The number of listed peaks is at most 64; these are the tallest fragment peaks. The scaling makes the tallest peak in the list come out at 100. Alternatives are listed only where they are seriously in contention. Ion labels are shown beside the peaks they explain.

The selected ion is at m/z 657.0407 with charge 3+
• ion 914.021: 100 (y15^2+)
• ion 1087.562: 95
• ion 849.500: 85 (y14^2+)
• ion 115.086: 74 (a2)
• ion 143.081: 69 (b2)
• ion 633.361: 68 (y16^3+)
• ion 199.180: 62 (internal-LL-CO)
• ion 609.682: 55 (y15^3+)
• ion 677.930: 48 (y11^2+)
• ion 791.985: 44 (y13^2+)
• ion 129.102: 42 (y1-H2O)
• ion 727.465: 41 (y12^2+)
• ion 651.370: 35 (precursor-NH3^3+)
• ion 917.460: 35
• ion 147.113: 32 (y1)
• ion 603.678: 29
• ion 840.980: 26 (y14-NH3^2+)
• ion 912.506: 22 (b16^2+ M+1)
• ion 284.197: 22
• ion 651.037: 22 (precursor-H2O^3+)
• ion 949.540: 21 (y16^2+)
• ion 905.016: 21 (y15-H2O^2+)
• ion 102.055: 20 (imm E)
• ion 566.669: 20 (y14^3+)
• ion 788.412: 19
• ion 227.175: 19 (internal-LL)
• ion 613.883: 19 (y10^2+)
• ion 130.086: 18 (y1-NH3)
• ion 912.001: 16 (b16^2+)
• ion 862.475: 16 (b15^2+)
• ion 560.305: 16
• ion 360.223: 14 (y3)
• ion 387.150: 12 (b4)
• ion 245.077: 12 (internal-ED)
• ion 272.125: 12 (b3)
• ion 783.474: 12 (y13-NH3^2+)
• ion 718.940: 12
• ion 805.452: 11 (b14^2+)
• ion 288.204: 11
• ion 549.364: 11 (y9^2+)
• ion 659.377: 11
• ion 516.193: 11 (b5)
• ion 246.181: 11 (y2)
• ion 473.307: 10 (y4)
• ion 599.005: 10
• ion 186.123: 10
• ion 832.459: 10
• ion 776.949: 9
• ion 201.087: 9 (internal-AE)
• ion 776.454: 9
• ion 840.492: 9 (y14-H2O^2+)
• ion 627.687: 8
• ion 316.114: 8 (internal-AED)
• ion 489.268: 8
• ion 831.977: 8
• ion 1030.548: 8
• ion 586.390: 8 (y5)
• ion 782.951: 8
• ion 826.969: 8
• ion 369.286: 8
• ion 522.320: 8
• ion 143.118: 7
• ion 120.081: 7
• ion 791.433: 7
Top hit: AAEDEVKERINKLLNVK, secure
PTMs: none | Chemical formula: C85H149N25O28 | Intensity explained: 75% | Bond coverage: 13 of 16 | Source protein: succinate dehydrogenase (Amuc_0985, B2UQS9) | Protein's organism: Akkermansia muciniphila | Precursor neutral mass: 1968.100 Da

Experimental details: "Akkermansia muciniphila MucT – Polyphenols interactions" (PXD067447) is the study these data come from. Sample source (organism): Akkermansia muciniphila ATCC BAA-835. Conditions of this sample: strain: MucT (ATCC BAA-835); material: cells; medium: basal medium; treatment: vehicle control; time: 21 h. Peptides were generated by digestion with trypsin. These are HCD spectra acquired on Orbitrap Exploris 480.